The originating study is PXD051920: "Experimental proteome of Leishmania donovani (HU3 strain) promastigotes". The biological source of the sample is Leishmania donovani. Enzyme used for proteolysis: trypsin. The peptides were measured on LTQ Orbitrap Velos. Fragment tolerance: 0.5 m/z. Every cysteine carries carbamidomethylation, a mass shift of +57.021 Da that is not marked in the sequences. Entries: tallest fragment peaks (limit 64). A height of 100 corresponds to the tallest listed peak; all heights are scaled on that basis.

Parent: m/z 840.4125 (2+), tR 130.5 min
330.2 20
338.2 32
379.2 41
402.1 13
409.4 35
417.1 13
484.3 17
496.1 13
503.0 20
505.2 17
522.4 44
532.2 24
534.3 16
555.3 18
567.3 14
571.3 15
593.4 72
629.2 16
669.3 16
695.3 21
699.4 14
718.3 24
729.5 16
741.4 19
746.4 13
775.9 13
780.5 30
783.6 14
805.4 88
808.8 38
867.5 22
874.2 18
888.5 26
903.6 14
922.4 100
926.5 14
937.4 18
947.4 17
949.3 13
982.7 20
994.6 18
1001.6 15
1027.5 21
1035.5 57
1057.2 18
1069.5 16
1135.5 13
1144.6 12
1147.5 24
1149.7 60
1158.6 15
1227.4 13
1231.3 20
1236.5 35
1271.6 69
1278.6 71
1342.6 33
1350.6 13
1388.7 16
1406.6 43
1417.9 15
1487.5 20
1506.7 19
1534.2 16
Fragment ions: 338.2 -> y2 +YR, 409.4 -> y3 +A, 522.4 -> y4 +L, 593.4 -> y5 +A, 922.4 -> y8 +DDV, 1035.5 -> y9 +L, 1149.7 -> y10 +N, 1278.6 -> y11 +E, 1406.6 -> y12 +Q, 402.1 -> b3 +LCQ, 1158.6 -> b10, 1271.6 -> b11 +L, 1342.6 -> b12 +A, 505.2 -> y4-NH3, 1388.7 -> y12-H2O, 741.4 -> b6-NH3, 1069.5 -> b9-H2O
Best candidate: LCQENLDDVALAYR, secure
Mods: only the fixed ones
Chemical formula: C71H114N20O25S
Calculated mass: 1678.7985 Da
Bonds covered: 9 of 13
Order not shown by the fragments: L1-C2, D7-V9, Y13-R14